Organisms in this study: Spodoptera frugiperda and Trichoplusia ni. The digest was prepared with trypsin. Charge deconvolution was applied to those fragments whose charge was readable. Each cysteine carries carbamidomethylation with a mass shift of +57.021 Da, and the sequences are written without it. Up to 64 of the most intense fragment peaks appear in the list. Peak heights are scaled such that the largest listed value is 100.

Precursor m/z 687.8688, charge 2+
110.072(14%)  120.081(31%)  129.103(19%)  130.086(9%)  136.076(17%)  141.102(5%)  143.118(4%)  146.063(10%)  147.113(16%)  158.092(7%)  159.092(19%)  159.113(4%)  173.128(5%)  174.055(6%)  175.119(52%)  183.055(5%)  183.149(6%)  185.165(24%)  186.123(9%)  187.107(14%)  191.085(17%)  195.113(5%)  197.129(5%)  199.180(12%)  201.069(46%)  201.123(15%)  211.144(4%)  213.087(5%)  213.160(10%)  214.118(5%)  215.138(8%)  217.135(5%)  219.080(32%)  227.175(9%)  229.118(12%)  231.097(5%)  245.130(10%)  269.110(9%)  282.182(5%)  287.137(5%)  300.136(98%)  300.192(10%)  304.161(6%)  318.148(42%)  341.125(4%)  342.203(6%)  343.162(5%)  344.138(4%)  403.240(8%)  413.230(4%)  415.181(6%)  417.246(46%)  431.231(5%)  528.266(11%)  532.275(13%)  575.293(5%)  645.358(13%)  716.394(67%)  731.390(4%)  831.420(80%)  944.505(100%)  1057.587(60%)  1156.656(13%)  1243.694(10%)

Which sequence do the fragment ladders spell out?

Precursor m/z 687.8688 at 2+ works out to 1373.723 Da neutral mass.

The y series is read from the C-terminus and starts from water plus a proton (19.018):
y1 175.119: +156.101 = R
y2 304.161: +129.042 = E
y3 417.246: +113.085 = L/I
y4 532.275: +115.029 = D
y5 645.358: +113.083 = L/I
y6 716.394: +71.036 = A
y7 831.420: +115.026 = D
y8 944.505: +113.085 = L/I
y9 1057.587: +113.082 = L/I
y10 1156.656: +99.069 = V
y11 1243.694: +87.038 = S
From the last y ion to the intact peptide (MH+): 131.04 = M

Reading the b ions from the N-terminus, with a proton (1.007) as the start:
b2 219.080: +218.073 = a gap (could be A + M(+15.99), or M + S, in either order)
b3 318.148: +99.068 = V
b4 431.231: +113.083 = L/I

Assigned peptide MSVILDAIDLER, theoretical mass 1373.722 Da. Caveat: nothing in these steps tells L from I.

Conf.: 99%
Ions assigned: 175.119 y1; 304.161 y2; 417.246 y3; 532.275 y4; 645.358 y5; 716.394 y6; 831.420 y7; 944.505 y8; 1057.587 y9; 1156.656 y10; 1243.694 y11; 219.080 b2; 318.148 b3; 431.231 b4; 158.092 y1-NH3; 287.137 y2-NH3; 201.069 b2-H2O; 300.136 b3-H2O; 191.085 a2; 403.240 a4; 159.113 SV-CO internal; 185.165 VI-CO internal; 187.107 SV internal; 199.180 IL-CO internal; 201.123 LD-CO internal; 213.160 VI internal; 227.175 IL internal; 229.118 LD internal; 282.182 SVI-H2O internal; 300.192 SVI internal; 342.203 ILD internal; 415.181 DAID internal